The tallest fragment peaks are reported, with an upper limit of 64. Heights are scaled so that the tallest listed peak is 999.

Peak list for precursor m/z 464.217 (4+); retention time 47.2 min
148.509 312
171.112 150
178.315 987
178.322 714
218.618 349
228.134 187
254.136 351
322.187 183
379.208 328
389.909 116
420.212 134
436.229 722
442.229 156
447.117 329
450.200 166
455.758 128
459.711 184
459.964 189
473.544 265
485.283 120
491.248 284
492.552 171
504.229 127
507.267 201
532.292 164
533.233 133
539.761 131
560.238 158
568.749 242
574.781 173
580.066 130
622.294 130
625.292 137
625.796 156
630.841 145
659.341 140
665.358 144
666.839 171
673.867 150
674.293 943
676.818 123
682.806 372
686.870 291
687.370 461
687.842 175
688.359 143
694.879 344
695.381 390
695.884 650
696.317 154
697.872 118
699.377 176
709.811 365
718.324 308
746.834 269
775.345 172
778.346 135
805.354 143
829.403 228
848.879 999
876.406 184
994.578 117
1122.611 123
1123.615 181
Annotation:
322.19 → y_2+
379.21 → y_3+
436.23 → y_4+
218.62 → y_4++
507.27 → y_5+
254.14 → y_5++
622.29 → y_6+
420.21 → z_4+
491.25 → z_5+
805.35 → z_15++
560.24 → b_10++
674.29 → b_12++
709.81 → b_13++
473.54 → b_13+++
492.55 → b_14+++
504.23 → c_4+
778.35 → c_6+
533.23 → c_9++
568.75 → c_10++
625.29 → c_11++
682.81 → c_12++
718.32 → c_13++
746.83 → c_14++
775.35 → c_15++
848.88 → c_16++
459.71 → precursor-H2O++++
459.96 → precursor-H2O++++ iso1
625.80 → c_11++ iso1
Peptide matches:
- IDEEHHAESALDAGGFR (0.99)
PTMs: none
Share of listed intensity explained: 49%
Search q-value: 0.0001
Precursor neutral mass: 1852.839 Da
Order not fixed by the main ion series: I1-D2, A7-S9

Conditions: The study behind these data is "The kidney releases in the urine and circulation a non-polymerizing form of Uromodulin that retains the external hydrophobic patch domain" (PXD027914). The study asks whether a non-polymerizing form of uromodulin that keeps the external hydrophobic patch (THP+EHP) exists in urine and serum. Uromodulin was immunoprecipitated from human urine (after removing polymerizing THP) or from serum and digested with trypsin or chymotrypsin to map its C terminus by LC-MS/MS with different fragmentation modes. Conditions of this sample: organism: Homo sapiens; method: Orbitrap Fusion Lumos, trypsin digest, EThcD. Enzymatic digestion was performed using trypsin. Fragmentation was done with EThcD.